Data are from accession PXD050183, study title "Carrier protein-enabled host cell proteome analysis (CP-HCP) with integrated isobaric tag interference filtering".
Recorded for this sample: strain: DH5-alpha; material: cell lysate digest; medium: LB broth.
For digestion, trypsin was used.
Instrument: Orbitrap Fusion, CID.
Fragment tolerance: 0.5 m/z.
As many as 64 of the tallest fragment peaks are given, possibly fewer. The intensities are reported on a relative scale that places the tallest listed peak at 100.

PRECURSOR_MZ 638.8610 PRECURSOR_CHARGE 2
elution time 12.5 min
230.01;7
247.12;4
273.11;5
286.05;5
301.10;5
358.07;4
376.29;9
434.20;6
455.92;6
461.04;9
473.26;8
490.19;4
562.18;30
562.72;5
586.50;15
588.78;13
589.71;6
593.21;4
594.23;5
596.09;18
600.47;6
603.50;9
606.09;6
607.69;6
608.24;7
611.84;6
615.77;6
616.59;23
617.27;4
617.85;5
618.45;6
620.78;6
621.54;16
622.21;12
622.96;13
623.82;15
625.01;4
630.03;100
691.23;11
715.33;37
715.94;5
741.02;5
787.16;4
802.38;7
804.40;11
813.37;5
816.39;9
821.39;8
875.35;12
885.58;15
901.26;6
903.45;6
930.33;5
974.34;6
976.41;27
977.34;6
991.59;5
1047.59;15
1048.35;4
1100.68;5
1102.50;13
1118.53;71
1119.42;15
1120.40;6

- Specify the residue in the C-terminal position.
  Residue: arginine (R).

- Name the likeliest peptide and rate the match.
  (tmt)-ATAIESTAQR
Assignment confidence: 0.99

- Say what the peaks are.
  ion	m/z
y5	562.18
y6 +E	691.23
y7 +I	804.40
y8 +A	875.35
y9 +T	976.41
b1 +(tmt)-A	301.10
b3 +TA	473.26
b5 +IE	715.33
b6 +S	802.38
b7 +T	903.45
b8 +A	974.34
b9 +Q	1102.50
y2-NH3	286.05
a1	273.11
precursor-H2O²⁺	630.03
y9 iso1	977.34

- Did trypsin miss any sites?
  There are none.